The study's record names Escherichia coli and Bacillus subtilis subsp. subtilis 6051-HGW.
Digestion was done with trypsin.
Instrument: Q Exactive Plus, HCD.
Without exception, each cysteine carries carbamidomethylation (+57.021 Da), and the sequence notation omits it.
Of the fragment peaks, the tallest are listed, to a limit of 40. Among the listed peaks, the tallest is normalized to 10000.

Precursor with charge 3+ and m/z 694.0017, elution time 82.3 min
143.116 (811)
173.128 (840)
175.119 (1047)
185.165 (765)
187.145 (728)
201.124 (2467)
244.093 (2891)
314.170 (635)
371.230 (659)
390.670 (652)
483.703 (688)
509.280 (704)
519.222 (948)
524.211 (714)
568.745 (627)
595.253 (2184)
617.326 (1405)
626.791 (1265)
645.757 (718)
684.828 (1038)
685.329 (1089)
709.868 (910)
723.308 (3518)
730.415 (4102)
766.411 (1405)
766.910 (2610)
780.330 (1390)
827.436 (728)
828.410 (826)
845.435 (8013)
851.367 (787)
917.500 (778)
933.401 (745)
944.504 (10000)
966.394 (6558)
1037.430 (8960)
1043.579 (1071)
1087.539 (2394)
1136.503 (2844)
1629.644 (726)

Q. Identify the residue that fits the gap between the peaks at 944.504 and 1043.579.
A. The spacing of 99.075 matches valine (V), whose residue mass is 99.068.

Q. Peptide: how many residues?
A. 19 residues in total.

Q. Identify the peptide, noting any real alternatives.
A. [Acetyl]-SEQHAQGADAVVDLNNELK, probability 99%

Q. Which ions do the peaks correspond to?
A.
617.326: y5
730.415: y6
845.435: y7
944.504: y8
1043.579: y9
524.211: b4
595.253: b5
723.308: b6
780.330: b7
390.670: b7^2+
851.367: b8
966.394: b9
483.703: b9^2+
1037.430: b10
519.222: b10^2+
1136.503: b11
371.230: y3-18
827.436: y7-18
828.410: y7-17
244.093: int NE
314.170: int VVD